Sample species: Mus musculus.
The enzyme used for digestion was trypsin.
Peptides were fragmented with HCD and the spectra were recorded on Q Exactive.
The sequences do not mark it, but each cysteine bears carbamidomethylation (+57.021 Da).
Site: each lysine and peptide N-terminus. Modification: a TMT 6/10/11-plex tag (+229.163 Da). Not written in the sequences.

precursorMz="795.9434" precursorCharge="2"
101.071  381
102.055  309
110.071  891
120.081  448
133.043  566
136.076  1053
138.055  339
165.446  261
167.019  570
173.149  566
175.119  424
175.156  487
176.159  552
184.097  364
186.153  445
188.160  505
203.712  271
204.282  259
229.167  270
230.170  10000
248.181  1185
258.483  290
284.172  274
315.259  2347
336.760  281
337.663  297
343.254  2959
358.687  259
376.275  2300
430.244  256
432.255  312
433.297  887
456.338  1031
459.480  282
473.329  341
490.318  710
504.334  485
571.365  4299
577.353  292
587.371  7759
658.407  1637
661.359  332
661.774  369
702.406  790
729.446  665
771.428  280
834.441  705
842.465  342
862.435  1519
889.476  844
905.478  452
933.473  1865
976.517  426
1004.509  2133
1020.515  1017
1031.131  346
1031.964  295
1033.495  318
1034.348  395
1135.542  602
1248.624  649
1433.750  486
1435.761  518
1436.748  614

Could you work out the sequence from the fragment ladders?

The uncharged mass of the precursor at m/z 795.9434 (2+) is 1589.872 Da.

y-ion series, C-terminus onward, starting at 19.018 (water plus a proton):
y1 376.275: +357.257 = K(+229.16)
y2 433.297: +57.022 = G
y3 490.318: +57.021 = G
y4 587.371: +97.053 = P
y5 658.407: +71.036 = A
y6 729.446: +71.039 = A
y7 889.476: +160.030 = C(+57.02)
y8 1020.515: +131.039 = M
y9 1135.542: +115.027 = D
y10 1248.624: +113.082 = L/I
From the last y ion to the whole peptide (MH+): 342.26 = L/I with the terminal +229.16

b series, N-terminal residue first, counted from a proton (1.007):
b1 343.254: +342.247 = L/I with the terminal +229.16
b2 456.338: +113.084 = L/I
b3 571.365: +115.027 = D
b4 702.406: +131.041 = M
b5 862.435: +160.029 = C(+57.02)
b6 933.473: +71.038 = A
b7 1004.509: +71.036 = A

The matched peptide reads ILDMCAAPGGK and has a calculated mass of 1589.868 Da. Note that the steps do not separate L from I.

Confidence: firm, 99%
Ions assigned: 133.043 C(cam) immonium | 230.170 cleaved tag | 315.259 a1 | 343.254 b1 | 376.275 y1 | 433.297 y2 | 456.338 b2 | 490.318 y3 | 571.365 b3 | 587.371 y4 | 658.407 y5 | 702.406 b4 | 729.446 y6 | 834.441 a5 | 862.435 b5 | 889.476 y7 | 905.478 a6 | 933.473 b6 | 976.517 a7 | 1004.509 b7 | 1020.515 y8 | 1135.542 y9 | 1248.624 y10